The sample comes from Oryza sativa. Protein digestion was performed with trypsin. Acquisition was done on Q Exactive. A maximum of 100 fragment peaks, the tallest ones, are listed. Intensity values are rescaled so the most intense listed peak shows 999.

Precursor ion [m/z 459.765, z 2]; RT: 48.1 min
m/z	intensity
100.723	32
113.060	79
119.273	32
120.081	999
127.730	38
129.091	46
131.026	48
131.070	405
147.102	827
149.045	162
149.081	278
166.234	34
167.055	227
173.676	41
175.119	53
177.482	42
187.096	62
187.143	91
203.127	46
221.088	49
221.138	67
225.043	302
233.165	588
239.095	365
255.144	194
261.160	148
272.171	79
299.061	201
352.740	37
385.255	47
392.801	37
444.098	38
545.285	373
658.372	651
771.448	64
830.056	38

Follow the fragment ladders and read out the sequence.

The precursor is at m/z 459.765, its charge is 2+, and its neutral mass is 917.515 Da.

y series, C-terminal end first, starting from the mass of water plus a proton (19.018):
y1 175.119: +156.101 = R
y2 272.171: +97.052 = P
y3 385.255: +113.084 = L/I
y4 545.285: +160.030 = C(+57.02)
y5 658.372: +113.087 = L/I
y6 771.448: +113.076 = L/I
Subtract the last y ion from the whole peptide (MH+): 147.07 = F

The peptide in the match is FLLC(cam)LPR, at 917.516 Da by calculation. Caveat: nothing in these steps tells L from I.

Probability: 99%
Peak assignments: 175.119 (y1) | 272.171 (y2) | 385.255 (y3) | 545.285 (y4) | 658.372 (y5) | 771.448 (y6) | 261.160 (b2) | 255.144 (y2-NH3) | 233.165 (a2) | 120.081 (F immonium)